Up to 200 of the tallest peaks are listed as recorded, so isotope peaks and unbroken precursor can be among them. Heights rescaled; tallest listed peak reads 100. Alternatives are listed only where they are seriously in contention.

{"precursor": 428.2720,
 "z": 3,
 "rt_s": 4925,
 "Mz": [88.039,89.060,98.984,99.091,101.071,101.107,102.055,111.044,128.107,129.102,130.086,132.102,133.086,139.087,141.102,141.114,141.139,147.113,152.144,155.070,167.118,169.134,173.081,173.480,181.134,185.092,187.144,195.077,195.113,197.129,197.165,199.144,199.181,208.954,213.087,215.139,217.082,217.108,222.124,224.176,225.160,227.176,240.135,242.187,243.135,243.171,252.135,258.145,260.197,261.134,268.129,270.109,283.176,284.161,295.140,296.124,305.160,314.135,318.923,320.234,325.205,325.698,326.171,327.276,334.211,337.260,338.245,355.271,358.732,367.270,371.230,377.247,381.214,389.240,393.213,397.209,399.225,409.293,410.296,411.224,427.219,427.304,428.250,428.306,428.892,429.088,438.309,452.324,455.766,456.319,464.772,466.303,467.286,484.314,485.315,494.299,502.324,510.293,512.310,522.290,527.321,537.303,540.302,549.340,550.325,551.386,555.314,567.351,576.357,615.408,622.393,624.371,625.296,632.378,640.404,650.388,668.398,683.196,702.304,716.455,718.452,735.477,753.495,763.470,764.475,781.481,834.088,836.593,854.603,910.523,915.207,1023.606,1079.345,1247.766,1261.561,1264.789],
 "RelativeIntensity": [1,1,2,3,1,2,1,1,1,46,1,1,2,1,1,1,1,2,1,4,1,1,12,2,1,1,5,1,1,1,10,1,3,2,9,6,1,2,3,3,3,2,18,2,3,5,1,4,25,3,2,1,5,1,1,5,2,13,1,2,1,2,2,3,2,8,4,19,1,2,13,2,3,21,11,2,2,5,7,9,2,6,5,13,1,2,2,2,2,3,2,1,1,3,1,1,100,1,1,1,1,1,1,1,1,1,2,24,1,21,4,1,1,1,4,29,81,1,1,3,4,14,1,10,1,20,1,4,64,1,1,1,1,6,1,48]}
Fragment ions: 502.324 y4, 668.398 b6, 650.388 b6-H2O, 260.197 y2, 567.351 b5, 389.240 y3, 615.408 y5, 781.481 b7, 355.271 b3, 240.135 int EK-H2O, 371.230 y3-H2O, 314.135 int PDT, 763.470 b7-H2O, 213.087 int PD, 337.260 b3-H2O, 215.139 int TI, 296.124 int PDT-H2O, 243.171 y2-NH3, 187.144 int TI-CO, 640.404 a6, 338.245 b3-NH3, 258.145 int EK, 716.455 y6, 243.135 int LE, 484.314 y4-H2O, 327.276 a3, 199.181 int LL-CO, 225.160 b2-NH3, 224.176 b2-H2O, 227.176 int LL, 427.219 int LPDT, 242.187 b2, 326.171 int LPD, 101.107 a1, 455.766 y8-H2O²⁺, 464.772 y8²⁺, 452.324 b4, 325.698 b6-H2O²⁺, 358.732 y6²⁺, 1023.606 b9, 549.340 b5-H2O, 132.102 y1, 910.523 y8-H2O, 169.134 b3-H2O²⁺, 217.082 int DT, 512.310 b9²⁺, 185.092 int PD-CO, 540.302 int PDTIL, 197.129 int TI-H2O, 102.055 imm. E, 88.039 imm. D, 550.325 b5-NH3, 576.357 b10²⁺, 764.475 b7-H2O isotope, 485.315 y4-H2O isotope
Candidate: KLLPDTILEKL - 0.99
Molecular formula: C60H107N13O17
Calculated mass: 1281.7908 Da
Precursor error: +2.6 ppm
Bonds covered: 9 of 10
Protein's organism: Homo sapiens
Observed mass: 1281.794 Da
Residues whose order the peaks leave open: K1-L2

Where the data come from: Derived from Homo sapiens. Experimental condition: run type: fraction series; strain: SK-N-MC expressing HLA-A*02:01; material: cells; health: Ewing sarcoma; treatment: untreated; extract: HLA class I peptides (bb7.2 immunoprecipitation); fraction: 7. Measurement was carried out with no protease digestion. Spectra from Orbitrap Fusion.